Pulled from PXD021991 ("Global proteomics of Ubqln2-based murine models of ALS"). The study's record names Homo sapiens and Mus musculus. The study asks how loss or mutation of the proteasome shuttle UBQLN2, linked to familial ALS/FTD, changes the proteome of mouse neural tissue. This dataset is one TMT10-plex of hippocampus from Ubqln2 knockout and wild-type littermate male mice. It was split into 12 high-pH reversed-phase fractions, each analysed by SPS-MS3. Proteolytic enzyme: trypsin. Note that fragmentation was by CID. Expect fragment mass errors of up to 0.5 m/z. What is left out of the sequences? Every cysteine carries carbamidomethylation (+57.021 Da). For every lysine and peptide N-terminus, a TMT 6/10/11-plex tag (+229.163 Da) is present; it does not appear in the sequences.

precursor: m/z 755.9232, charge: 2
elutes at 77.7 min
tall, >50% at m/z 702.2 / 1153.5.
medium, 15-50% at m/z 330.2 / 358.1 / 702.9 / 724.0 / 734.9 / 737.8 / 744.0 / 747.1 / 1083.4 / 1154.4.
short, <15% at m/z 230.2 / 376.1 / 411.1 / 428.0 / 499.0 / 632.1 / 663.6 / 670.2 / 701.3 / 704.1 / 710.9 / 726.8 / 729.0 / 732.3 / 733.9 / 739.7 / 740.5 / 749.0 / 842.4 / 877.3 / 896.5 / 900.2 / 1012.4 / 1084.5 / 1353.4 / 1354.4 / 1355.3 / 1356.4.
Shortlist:
* QPCGGLGLAPGVR | 99%
Formula: C62[13C]4H112N19[15N]O18S | Calculated mass: 1509.8289 Da | Intensity explained: 46% | Protein match: Hyaluronan and proteoglycan link protein 3 (Hapln3, Q80WM5) | Position in protein: 231-243 | Organism: Mus musculus | Order not shown by the fragments: P2-C3, G4-L6, G7-L8, P10-R13
Fragment assignments:
1153.5,y12
1154.4,y12 iso1
358.1,b1
747.1,precursor-H2O^2+
1083.4,b9
330.2,a1
1084.5,b9 iso1
411.1,y4-NH3
428.0,y4
1012.4,b8
701.3,a5
896.5,y10
499.0,y5
842.4,b6